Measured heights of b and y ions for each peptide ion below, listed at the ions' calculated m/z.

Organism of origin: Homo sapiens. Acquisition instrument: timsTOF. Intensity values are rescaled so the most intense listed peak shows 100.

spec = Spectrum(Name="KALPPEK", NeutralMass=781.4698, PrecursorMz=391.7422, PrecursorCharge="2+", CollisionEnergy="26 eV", Mz=[276.155, 313.223, 373.208, 470.261, 583.345, 636.372, 654.382], relInt=[83, 100, 48, 45, 37, 28, 36], annotation=["y2", "b3", "y3", "y4", "y5", "b6", "y6"])

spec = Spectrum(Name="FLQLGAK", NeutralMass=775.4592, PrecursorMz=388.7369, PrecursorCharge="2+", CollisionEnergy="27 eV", Mz=[261.160, 275.171, 388.255, 389.218, 502.302, 559.324, 629.398, 630.361], relInt=[92, 82, 34, 55, 85, 100, 73, 86], annotation=["b2", "y3", "y4", "b3", "b4", "b5", "y6", "b6"])

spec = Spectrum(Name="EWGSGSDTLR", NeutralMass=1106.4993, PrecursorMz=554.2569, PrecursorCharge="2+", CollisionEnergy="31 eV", Mz=[288.203, 316.129, 373.151, 389.251, 460.183, 504.278, 591.310, 648.331, 735.363, 792.385, 978.464], relInt=[2, 2, 6, 11, 4, 17, 20, 57, 33, 100, 2], annotation=["y2", "b2", "b3", "y3", "b4", "y4", "y5", "y6", "y7", "y8", "y9"])

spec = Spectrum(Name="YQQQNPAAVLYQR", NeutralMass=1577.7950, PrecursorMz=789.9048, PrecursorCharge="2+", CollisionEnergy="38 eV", Mz=[466.241, 579.325, 662.289, 678.393, 917.520, 1031.563, 1159.622, 1287.680, 1404.691], relInt=[96, 54, 62, 44, 100, 39, 33, 28, 62], annotation=["y3", "y4", "b5", "y5", "y8", "y9", "y10", "y11", "b12"])

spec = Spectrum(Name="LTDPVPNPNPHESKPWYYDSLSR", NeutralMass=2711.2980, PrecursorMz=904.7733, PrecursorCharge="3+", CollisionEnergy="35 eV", Mz=[330.166, 427.219, 526.287, 763.884, 834.394, 882.921, 905.450, 948.479, 1094.016, 1143.551, 1192.077, 1249.590], relInt=[32, 46, 100, 32, 32, 26, 64, 21, 26, 33, 47, 29], annotation=["b3", "b4", "b5", "b14^2+", "y13^2+", "y14^2+", "b16^2+", "b9", "y18^2+", "y19^2+", "y20^2+", "y21^2+"])

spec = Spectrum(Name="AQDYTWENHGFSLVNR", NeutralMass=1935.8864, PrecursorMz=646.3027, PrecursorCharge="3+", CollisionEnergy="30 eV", Mz=[315.130, 522.273, 586.794, 588.346, 679.834, 730.357, 735.415, 765.320, 792.436, 811.889, 869.403, 929.495, 933.432, 1043.538, 1172.581], relInt=[50, 51, 70, 45, 15, 57, 16, 43, 40, 59, 100, 24, 70, 24, 25], annotation=["b3", "y9^2+", "y10^2+", "y5", "y11^2+", "y12^2+", "y6", "b6", "y7", "y13^2+", "y14^2+", "y8", "y15^2+", "y9", "y10"])

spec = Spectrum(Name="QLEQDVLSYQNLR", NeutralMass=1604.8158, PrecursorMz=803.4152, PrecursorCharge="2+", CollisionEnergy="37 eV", Mz=[371.193, 614.278, 693.368, 713.346, 780.400, 893.484, 1107.579, 1364.680], relInt=[57, 41, 61, 61, 100, 31, 89, 38], annotation=["b3", "b5", "y5", "b6", "y6", "y7", "y9", "y11"])

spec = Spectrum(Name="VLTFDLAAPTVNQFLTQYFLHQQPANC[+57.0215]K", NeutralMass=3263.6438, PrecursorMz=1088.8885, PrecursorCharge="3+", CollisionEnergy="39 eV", Mz=[213.160, 314.207, 461.276, 548.272, 576.303, 589.276, 689.387, 717.335, 760.424, 817.891, 831.461, 982.452, 1011.996, 1095.536, 1128.630, 1217.602, 1253.121, 1288.639, 1345.181, 1402.695, 1533.727], relInt=[58, 56, 59, 26, 32, 54, 42, 39, 94, 40, 94, 37, 52, 100, 39, 77, 32, 30, 79, 22, 42], annotation=["b2", "b3", "b4", "y9^2+", "b5", "y5", "b6", "y6", "b7", "y13^2+", "b8", "y8", "y16^2+", "y9", "b11", "y20^2+", "y21^2+", "y22^2+", "y23^2+", "y24^2+", "y12"])

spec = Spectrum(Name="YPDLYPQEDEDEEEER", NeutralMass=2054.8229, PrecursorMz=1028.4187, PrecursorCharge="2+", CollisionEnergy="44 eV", Mz=[489.234, 652.298, 1179.428, 1404.540, 1567.603], relInt=[100, 55, 32, 43, 61], annotation=["b4", "b5", "y9", "y11", "y12"])

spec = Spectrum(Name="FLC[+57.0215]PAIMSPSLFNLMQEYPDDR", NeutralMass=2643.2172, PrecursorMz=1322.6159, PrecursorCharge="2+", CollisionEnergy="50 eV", Mz=[405.173, 421.190, 502.226, 665.289, 702.364, 833.405, 920.437, 922.390, 1053.431, 1217.606, 1427.626], relInt=[100, 65, 66, 79, 55, 84, 67, 69, 48, 50, 75], annotation=["y3", "b3", "y4", "y5", "b6", "b7", "b8", "y7", "y8", "b11", "y11"])

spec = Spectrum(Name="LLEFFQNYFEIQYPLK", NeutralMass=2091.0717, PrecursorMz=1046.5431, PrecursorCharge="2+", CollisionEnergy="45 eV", Mz=[356.218, 357.250, 503.286, 520.313, 648.372, 650.355, 761.456, 778.413, 890.498, 892.456, 1037.567, 1055.520, 1200.630, 1202.588, 1314.673, 1442.731, 1444.715, 1589.800], relInt=[35, 88, 36, 39, 22, 56, 44, 100, 66, 34, 22, 17, 19, 21, 65, 50, 41, 51], annotation=["b3", "y3", "b4", "y4", "y5", "b5", "y6", "b6", "y7", "b7", "y8", "b8", "y9", "b9", "y10", "y11", "b11", "y12"])

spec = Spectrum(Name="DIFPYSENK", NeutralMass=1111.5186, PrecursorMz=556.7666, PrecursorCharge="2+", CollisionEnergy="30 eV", Mz=[229.118, 390.198, 473.239, 477.230, 640.294, 723.335, 737.346, 884.415], relInt=[20, 19, 5, 15, 17, 8, 100, 11], annotation=["b2", "y3", "b4", "y4", "y5", "b6", "y6", "y7"])

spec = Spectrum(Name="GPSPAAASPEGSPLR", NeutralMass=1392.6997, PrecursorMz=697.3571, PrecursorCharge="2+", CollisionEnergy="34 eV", Mz=[385.256, 410.203, 481.241, 552.278, 639.310, 755.405, 842.437, 865.405, 913.474, 922.427, 984.511, 1009.458, 1055.548, 1152.601, 1219.595], relInt=[55, 100, 47, 47, 41, 50, 57, 33, 38, 15, 46, 30, 38, 18, 17], annotation=["y3", "b5", "b6", "b7", "b8", "y7", "y8", "b10", "y9", "b11", "y10", "b12", "y11", "y12", "b14"])